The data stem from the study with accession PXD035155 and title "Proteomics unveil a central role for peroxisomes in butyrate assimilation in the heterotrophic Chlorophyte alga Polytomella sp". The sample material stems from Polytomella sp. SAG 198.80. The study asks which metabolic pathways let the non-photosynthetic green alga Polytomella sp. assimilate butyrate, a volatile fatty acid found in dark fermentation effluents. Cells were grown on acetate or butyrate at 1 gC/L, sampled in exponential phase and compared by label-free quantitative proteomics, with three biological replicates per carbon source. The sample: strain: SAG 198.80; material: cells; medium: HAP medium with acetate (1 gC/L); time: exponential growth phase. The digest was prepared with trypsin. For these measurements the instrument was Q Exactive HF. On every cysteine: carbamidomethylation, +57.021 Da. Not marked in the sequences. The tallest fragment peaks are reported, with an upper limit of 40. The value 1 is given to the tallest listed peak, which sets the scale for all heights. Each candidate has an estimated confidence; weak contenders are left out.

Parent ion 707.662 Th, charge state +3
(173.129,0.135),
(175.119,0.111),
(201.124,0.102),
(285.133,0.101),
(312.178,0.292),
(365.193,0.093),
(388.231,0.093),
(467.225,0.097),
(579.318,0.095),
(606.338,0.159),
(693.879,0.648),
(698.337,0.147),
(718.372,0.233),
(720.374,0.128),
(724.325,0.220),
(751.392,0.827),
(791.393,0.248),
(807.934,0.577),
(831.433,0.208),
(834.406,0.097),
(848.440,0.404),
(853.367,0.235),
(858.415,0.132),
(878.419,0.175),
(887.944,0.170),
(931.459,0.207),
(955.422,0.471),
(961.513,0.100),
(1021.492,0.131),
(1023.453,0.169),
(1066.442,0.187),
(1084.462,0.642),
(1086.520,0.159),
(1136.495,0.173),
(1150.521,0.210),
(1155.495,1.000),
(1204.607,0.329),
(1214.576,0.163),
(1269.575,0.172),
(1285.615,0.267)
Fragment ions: 175.12 -> y_1, 201.12 -> a_2, 858.42 -> y_7, 1021.49 -> y_8, 1150.52 -> y_9
Top candidate: VESGEAAQAQEYLM[+15.9949]QHSAR (60%)
Neutral mass: 2119.964 Da